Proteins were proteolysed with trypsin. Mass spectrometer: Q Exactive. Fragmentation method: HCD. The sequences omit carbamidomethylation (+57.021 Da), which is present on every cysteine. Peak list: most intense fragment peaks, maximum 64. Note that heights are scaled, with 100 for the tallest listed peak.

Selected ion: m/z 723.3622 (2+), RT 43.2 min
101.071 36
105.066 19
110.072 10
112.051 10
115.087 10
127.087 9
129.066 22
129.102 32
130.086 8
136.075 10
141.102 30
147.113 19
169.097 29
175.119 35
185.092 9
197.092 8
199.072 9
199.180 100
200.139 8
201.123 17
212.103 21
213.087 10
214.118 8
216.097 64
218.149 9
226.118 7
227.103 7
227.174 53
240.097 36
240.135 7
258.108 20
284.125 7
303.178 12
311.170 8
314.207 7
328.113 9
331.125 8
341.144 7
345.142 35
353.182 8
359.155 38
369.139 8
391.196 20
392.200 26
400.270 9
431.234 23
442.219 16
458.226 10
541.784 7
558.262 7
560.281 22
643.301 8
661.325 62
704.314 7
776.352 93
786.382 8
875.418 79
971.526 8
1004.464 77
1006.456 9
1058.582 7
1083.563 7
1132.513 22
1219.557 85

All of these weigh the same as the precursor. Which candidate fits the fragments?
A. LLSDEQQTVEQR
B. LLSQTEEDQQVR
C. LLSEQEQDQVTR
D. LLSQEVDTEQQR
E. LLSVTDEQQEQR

Candidate D, LLSQEVDTEQQR.

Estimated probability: 99%
Identified fragments: immonium Q 101.071, y1 175.119, a2 199.180, internal LS 201.123, internal SQ 216.097, b2 227.174, internal QE-H2O 240.097, internal QE 258.108, y2 303.178, b3 314.207, internal TEQ-H2O 341.144, internal SQE 345.142, internal TEQ 359.155, y3 431.234, internal LSQE 458.226, y4 560.281, y5 661.325, y6 776.352, y7 875.418, y8 1004.464, y9 1132.513, y10 1219.557